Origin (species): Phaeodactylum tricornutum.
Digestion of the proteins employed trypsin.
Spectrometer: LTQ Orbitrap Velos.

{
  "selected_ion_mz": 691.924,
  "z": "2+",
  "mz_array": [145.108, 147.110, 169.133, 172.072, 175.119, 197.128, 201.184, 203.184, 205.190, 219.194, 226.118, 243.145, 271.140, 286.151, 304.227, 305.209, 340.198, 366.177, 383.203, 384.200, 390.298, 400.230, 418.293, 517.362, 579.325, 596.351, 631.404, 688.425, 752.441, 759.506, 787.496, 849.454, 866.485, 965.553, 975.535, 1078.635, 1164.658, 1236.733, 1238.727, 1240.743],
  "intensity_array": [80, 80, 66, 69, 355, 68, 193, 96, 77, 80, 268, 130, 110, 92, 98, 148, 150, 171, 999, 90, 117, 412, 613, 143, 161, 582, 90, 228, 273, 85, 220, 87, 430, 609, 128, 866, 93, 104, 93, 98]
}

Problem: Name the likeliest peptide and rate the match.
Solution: (itraq8)-LVNGVPVPQR
Chance of being right: 99%
Runners-up: none

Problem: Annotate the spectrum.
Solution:
- 175.119: y1
- 400.230: y3
- 596.351: y5
- 752.441: y7
- 866.485: y8
- 965.553: y9
- 418.293: b1
- 517.362: b2
- 631.404: b3
- 688.425: b4
- 787.496: b5
- 286.151: y2-NH3
- 383.203: y3-NH3
- 579.325: y5-NH3
- 849.454: y8-NH3
- 390.298: a1
- 759.506: a5
- 169.133: int VP-CO
- 172.072: int NG
- 197.128: int VP
- 226.118: int PQ
- 271.140: int VNG

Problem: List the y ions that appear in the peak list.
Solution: y1, y3, y5, y7, y8 and y9.

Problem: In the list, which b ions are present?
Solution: b1, b2, b3, b4 and b5.